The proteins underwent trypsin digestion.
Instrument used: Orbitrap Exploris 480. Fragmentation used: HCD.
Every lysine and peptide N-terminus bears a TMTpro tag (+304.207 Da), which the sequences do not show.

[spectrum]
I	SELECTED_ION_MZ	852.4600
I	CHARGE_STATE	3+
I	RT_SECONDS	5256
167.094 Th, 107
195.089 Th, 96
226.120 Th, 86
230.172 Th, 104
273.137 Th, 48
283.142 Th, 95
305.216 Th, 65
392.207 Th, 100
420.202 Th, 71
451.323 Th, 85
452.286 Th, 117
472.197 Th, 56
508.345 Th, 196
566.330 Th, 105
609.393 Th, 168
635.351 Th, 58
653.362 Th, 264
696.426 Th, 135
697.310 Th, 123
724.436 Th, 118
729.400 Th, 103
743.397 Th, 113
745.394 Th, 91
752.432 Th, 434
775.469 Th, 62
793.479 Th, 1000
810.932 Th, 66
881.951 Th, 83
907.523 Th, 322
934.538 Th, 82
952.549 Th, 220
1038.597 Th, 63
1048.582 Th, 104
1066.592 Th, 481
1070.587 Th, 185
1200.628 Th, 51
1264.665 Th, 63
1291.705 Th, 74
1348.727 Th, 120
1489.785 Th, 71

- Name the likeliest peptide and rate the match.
  FNSVVTNPQGHYNPSTGK (prob. 0.99)

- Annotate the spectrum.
  - 167.094: int. GH-28
- 195.089: int. GH
- 226.120: int. PQ
- 283.142: int. PQG
- 305.216: intact tag
- 420.202: int. PQGH
- 451.323: y1
- 452.286: b1
- 472.197: int. GHYN
- 508.345: y2
- 566.330: b2
- 609.393: y3
- 635.351: b3-18
- 653.362: b3
- 696.426: y4
- 697.310: int. PQGHYN
- 724.436: a4
- 743.397: b11^2
- 745.394: y11^2
- 752.432: b4
- 775.469: y5-18
- 793.479: y5
- 881.951: b13^2
- 907.523: y6
- 934.538: b6-18
- 952.549: b6
- 1038.597: a7
- 1048.582: b7-18
- 1066.592: b7
- 1070.587: y7
- 1264.665: y9
- 1291.705: b9
- 1348.727: b10
- 1489.785: y11

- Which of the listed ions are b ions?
  b1, b2, b3, b4, b6, b7, b9, b10, b11 and b13.

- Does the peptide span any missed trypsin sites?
  Zero.

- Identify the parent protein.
  Complement C1q subcomponent subunit C (C1qc, Q02105), residues 141 to 158; it is shared, with other genes numbering 1.